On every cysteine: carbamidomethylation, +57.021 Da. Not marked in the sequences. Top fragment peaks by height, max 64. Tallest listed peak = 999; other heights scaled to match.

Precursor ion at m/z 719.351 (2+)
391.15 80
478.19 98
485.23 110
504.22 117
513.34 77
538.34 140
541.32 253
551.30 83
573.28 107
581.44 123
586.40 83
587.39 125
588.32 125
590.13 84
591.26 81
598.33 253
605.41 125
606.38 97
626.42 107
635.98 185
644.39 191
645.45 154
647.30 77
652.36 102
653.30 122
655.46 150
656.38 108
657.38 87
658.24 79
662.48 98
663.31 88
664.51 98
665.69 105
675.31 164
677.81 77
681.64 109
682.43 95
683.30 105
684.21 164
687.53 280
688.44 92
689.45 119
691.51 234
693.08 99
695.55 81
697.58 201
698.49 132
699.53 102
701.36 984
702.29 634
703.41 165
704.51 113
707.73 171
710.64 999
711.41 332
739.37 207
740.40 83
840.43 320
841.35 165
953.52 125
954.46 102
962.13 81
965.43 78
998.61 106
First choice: IENQLTSNFESR, confident
Intensity explained: 25%; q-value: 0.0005; Precursor neutral mass: 1436.687 Da; Termini: one end was not made by the enzyme
Peak assignments: 391.15 is y3 | 485.23 is b4 | 538.34 is y4 | 581.44 is b5-NH3 | 598.33 is b5 | 652.36 is y5 | 710.64 is parent-H2O++ | 739.37 is y6 | 740.40 is y6 13C | 840.43 is y7 | 841.35 is y7 13C | 953.52 is y8

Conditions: Conditions of this sample: run type: standard; material: synthetic tryptic peptide pool. The instrument was Orbitrap Fusion ETD, and the fragmentation method was CID. Low-resolution MS/MS; allow 0.5 m/z on fragment masses. Material: synthetic peptides.